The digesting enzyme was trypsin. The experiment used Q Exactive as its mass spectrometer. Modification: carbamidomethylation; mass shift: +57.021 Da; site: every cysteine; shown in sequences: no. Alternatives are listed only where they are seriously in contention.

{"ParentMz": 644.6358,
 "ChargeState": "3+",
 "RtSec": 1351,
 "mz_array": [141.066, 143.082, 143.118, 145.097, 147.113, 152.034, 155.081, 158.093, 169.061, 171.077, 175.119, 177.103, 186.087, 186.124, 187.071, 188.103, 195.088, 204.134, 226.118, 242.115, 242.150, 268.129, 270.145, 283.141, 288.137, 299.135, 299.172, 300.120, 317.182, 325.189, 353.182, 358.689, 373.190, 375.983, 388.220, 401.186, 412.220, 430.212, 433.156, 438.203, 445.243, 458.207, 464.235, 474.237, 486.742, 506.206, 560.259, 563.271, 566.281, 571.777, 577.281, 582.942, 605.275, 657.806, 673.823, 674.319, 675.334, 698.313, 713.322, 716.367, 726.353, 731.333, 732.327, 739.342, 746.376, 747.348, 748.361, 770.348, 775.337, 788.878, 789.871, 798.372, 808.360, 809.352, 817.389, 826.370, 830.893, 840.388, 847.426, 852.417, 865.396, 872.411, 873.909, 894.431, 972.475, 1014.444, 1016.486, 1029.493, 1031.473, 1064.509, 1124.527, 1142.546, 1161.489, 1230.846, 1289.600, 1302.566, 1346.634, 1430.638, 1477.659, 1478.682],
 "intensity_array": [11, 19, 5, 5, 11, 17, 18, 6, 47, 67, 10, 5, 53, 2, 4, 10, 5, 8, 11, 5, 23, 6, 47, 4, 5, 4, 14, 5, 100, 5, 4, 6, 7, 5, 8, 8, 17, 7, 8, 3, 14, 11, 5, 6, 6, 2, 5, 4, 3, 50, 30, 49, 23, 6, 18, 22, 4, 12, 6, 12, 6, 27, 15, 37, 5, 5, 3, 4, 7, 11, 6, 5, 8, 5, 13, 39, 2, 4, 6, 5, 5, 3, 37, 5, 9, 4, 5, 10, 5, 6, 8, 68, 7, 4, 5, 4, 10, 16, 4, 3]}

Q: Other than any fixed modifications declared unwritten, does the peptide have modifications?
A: Yes, this peptide has oxidation on P3, oxidation on P9, oxidation on P11 and oxidation on P18.

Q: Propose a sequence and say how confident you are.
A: GQP[Oxidation]GVMGFP[Oxidation]GP[Oxidation]KGNDGAP[Oxidation]GK
Estimated probability: 90%
Also possible: nothing close

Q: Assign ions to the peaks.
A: 147.113: y1; 204.134: y2; 317.182: y3; 388.220: y4; 445.243: y5; 731.333: y8; 430.212: y9++; 972.475: y10; 486.742: y10++; 1029.493: y11; 1142.546: y12; 571.777: y12++; 1289.600: y13; 1346.634: y14; 673.823: y14++; 739.342: y15++; 788.878: y16++; 817.389: y17++; 873.909: y18++; 582.942: y18+++; 186.087: b2; 299.135: b3; 808.360: b17++; 186.124: y2-H2O; 299.172: y3-H2O; 713.322: y8-H2O; 1124.527: y12-H2O; 865.396: y18-NH3++; 169.061: b2-NH3; 438.203: b5-NH3; 158.093: a2; 143.082: int(P[Oxidation]G-CO); 171.077: int(P[Oxidation]G); 242.115: int(QP[Oxidation]); 242.150: int(P[Oxidation]K); 270.145: int(P[Oxidation]GV); 288.137: int(GVM); 401.186: int(P[Oxidation]GVM); 412.220: int(P[Oxidation]GP[Oxidation]K); 458.207: int(P[Oxidation]GVMG); 605.275: int(P[Oxidation]GVMGF); 674.319: y14++ isotope